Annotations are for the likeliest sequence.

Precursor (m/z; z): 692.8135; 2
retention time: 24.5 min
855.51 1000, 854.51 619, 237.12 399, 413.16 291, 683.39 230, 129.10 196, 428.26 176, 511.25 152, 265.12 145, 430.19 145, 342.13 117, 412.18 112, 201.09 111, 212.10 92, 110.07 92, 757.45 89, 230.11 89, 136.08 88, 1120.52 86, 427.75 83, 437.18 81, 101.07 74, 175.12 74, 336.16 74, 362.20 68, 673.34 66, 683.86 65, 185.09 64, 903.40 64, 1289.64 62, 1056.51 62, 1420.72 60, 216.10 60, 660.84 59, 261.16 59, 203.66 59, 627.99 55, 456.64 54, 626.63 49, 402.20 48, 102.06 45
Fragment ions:
* 175.12 = y1 +R
* 437.18 = y3 +M[+15.9949]D
* 1120.52 = y9
* 265.12 = b2 +TY
* 336.16 = b3 +A
* 903.40 = y7-NH3
* 1056.51 = y9-CH4SO
* 237.12 = a2
* 101.07 = immonium Q
* 102.06 = immonium E
* 136.08 = immonium Y
Candidates:
#1 TYAEQQNLM[+15.9949]DR 90%
PTMs: oxidation on M9; Molecular formula: C56H89N17O22S; Precursor mass error: +2.6 ppm; Matched intensity: 21%; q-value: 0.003; Observed mass: 1383.612 Da; Residues the ladder does not order: T1-Y2, E4-L8, M9-D10

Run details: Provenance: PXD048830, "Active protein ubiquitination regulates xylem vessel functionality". In terms of species, the sample is from Arabidopsis thaliana. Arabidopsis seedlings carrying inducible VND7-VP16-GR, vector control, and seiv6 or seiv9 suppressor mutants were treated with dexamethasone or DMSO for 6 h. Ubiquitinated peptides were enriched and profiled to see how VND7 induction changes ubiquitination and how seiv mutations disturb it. Sample details: material: seedling; treatment: dexamethasone (DEX); dose: 10 uM; time: 6 h; medium: Murashige and Skoog medium; extract: ubiquitin remnant (K-ε-GG) peptide immunoprecipitation. Cleaved with trypsin. The peptide ions were fragmented by HCD; the mass spectrometer was Q Exactive Plus.